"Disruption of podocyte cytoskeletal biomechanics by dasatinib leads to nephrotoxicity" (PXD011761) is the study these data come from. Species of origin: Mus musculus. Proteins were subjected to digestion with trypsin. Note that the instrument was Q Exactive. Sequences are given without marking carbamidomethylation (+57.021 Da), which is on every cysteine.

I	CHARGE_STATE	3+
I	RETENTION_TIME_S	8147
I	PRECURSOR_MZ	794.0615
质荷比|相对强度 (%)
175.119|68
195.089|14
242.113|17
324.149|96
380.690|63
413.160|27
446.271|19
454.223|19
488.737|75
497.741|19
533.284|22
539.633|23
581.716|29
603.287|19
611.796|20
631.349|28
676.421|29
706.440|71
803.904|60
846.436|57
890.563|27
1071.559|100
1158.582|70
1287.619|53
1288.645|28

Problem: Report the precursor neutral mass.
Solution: The expression (m/z − 1.00728) × 3 evaluates to 2379.163 Da.

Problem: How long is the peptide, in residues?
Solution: The peptide is 21 residues long.

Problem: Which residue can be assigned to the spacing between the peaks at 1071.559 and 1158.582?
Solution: A residue mass of 87.032, that of serine (S), matches the observed gap of 87.023.

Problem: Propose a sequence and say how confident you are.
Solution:
1) HGVDTHLFSVESPQELAAWTR: 99%

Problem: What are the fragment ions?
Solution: y1 175.119, b2 195.089, b6++ 324.149, b7++ 380.690, b8++ 454.223, b9-H2O++ 488.737, b9++ 497.741, y4 533.284, b11++ 611.796, y7 846.436, y9 1071.559, y10 1158.582, y11 1287.619

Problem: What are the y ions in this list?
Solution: y1, y4, y7, y9, y10 and y11.

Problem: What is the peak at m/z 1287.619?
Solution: The peak at m/z 1287.619 is y11: the last 11 residues (ESPQELAAWTR), charge 1+.

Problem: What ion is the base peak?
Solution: At m/z 1071.559: y9, corresponding to the last 9 residues (PQELAAWTR), charge 1+.